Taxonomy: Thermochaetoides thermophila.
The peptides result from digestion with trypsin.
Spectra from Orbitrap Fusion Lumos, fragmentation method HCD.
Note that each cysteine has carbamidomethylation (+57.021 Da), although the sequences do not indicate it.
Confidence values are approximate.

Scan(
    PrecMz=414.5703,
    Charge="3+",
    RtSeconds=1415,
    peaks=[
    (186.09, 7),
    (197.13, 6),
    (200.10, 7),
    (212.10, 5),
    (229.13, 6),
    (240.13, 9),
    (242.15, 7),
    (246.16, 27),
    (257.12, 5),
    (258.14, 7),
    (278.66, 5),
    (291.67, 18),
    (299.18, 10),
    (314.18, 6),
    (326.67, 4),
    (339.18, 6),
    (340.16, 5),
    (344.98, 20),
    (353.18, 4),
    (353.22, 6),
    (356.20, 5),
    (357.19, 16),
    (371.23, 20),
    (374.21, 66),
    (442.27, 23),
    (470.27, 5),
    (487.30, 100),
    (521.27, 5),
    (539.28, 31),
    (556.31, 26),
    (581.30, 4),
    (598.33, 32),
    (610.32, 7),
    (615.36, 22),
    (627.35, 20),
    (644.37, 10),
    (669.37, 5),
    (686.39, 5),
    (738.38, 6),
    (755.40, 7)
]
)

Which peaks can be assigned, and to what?
186.09 AN internal; 200.10 AQ internal; 229.13 y2-NH3; 240.13 b2-H2O; 242.15 QL internal; 246.16 y2; 257.12 ANA internal; 258.14 b2; 278.66 b5²⁺; 314.18 b6²⁺; 353.22 b3-H2O; 356.20 y3-H2O; 357.19 y3-NH3; 371.23 b3; 374.21 y3; 442.27 b4; 470.27 y4-NH3; 487.30 y4; 539.28 b5-NH3; 556.31 b5; 598.33 y5-NH3; 610.32 b6-NH3; 615.36 y5; 627.35 b6; 669.37 y6-NH3; 686.39 y6; 738.38 b7-NH3; 755.40 b7

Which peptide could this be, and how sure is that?
KELANAQLQAR [high, 99%]

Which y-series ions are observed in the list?
y2, y3, y4, y5 and y6.

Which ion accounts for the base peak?
m/z 487.30 is labelled y4, which refers to the last 4 residues (LQAR), charge 1+.